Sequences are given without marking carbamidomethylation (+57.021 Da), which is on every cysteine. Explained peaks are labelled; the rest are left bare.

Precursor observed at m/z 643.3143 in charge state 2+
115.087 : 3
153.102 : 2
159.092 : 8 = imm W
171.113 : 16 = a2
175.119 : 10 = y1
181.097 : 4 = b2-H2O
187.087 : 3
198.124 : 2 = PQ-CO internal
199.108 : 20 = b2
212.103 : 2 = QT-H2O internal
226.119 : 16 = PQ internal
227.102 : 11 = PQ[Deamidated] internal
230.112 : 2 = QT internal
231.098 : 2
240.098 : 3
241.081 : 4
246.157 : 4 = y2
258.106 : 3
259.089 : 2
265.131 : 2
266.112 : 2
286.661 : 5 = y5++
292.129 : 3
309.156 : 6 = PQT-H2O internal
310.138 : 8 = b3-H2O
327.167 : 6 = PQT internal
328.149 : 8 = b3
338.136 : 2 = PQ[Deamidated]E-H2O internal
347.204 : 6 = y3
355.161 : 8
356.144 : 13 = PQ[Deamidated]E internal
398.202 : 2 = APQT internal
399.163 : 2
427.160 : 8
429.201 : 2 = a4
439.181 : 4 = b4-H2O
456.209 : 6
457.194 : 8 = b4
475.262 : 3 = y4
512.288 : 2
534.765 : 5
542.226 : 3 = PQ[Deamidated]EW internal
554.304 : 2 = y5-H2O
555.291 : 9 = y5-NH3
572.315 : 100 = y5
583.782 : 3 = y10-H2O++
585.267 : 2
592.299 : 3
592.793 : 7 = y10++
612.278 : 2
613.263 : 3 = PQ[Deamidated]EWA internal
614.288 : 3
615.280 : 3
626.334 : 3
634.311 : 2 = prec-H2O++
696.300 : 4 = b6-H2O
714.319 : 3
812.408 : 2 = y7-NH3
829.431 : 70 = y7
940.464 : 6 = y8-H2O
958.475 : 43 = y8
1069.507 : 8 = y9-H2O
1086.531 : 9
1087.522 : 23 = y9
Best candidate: TPQ[Deamidated]EWAPQTAR
How sure: high
Alternatives: TPQEWAPQTAR via the M+1 peak (very low)
Deamidation and a 13C precursor both add about 1 Da.
Intensity explained: 84%
From protein: Torsin-1A-interacting protein 1 (TOR1AIP1, Q5JTV8)
Position in protein: 286-296
Observed mass: 1284.614 Da
Order not fixed by the main ion series: W5-A6

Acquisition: Species of origin: Homo sapiens. Digestion was done with trypsin. The fragments were produced by HCD.